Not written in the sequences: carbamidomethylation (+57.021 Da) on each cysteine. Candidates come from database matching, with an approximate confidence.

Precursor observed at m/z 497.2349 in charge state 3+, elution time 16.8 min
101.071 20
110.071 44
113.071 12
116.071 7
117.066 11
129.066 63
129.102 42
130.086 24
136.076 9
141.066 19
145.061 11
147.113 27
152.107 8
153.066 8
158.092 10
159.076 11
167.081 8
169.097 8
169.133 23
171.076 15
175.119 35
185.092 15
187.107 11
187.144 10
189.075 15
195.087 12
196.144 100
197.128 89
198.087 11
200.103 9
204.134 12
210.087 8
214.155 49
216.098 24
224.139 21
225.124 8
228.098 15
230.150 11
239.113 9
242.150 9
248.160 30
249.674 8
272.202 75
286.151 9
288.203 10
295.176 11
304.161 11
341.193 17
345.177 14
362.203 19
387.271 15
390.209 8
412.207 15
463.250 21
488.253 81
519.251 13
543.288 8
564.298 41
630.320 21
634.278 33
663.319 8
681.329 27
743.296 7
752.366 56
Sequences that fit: {"SGTGANTGDVSTTHGK": "fairly high"}
Modified residues: none
Molecular formula: C58H96N20O26
Monoisotopic mass: 1488.6805 Da
Precursor error: +1.6 ppm
Cleavages seen: 6 of 15
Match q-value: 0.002
Protein: Protein CASC3 (Bm9772, A0A4E9FJE8)
Species: Brugia malayi
Annotation: [(147.113, "y1"), (204.134, "y2"), (341.193, "y3"), (543.288, "y5"), (630.320, "y6"), (145.061, "b2"), (129.102, "y1-H2O"), (130.086, "y1-NH3"), (187.107, "y2-NH3"), (228.098, "b3-H2O"), (743.296, "b9-H2O"), (117.066, "a2"), (110.071, "imm(H)")]

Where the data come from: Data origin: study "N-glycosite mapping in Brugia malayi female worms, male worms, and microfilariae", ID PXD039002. The biological source of the sample is Brugia malayi. Sample conditions: material: microfilariae; time: microfilariae; treatment: PNGase F deglycosylation in 18O water; extract: total tryptic peptides (no enrichment). Protease: trypsin. For these measurements the instrument was Q Exactive and fragmentation was done by HCD.